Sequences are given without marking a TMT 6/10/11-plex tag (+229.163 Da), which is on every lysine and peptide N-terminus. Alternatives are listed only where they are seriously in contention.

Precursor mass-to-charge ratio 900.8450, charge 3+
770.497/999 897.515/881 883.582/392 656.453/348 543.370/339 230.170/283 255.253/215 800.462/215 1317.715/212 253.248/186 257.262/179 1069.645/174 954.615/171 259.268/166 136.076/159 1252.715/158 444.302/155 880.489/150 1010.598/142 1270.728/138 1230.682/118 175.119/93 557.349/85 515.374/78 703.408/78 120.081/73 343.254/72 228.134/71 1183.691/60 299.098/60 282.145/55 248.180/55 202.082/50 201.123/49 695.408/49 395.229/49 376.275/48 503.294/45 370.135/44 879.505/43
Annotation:
y1 +R	175.119
y4 +TNL	503.294
y6 +SL	703.408
y7 +P	800.462
y8 +P	897.515
y9 +L	1010.598
y11 +GY	1230.682
y12 +S	1317.715
b1 +L	343.254
b2 +T	444.302
b3 +V	543.370
b4 +L	656.453
b5 +N	770.497
b6 +I	883.582
b7 +A	954.615
b8 +D	1069.645
b9 +N	1183.691
b10 +S	1270.728
y8-H2O	879.505
y8-NH3	880.489
b10-H2O	1252.715
a3	515.374
internal TV	201.123
internal NS	202.082
internal LN	228.134
internal PPS	282.145
internal LPPS	395.229
imm(Y)	136.076
cleaved tag	230.170
Call: LTVLNIADNSISGYLPPSLTNLR - near certain
Formula: C118[13C]4H203N30[15N]O37 | Monoisotopic mass: 2699.5061 Da | Matched intensity: 83% | From protein: Leucine-rich repeat-containing N-terminal plant-type domain-containing protein (KIW84_057927, A0A9D4X4H5) | Residues: 161-183 | Protein's organism: Pisum sativum | Neutral mass: 2699.513 Da | Stretches of unproven order: G13-Y14, S18-L19, T20-L22

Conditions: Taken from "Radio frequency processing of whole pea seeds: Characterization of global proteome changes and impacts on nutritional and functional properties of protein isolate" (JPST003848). Source organism: Lathyrus oleraceus subsp. oleraceus. Recorded for this sample: material: seed protein isolate. Proteins were digested with trypsin. What were the spectra measured on? Q Exactive.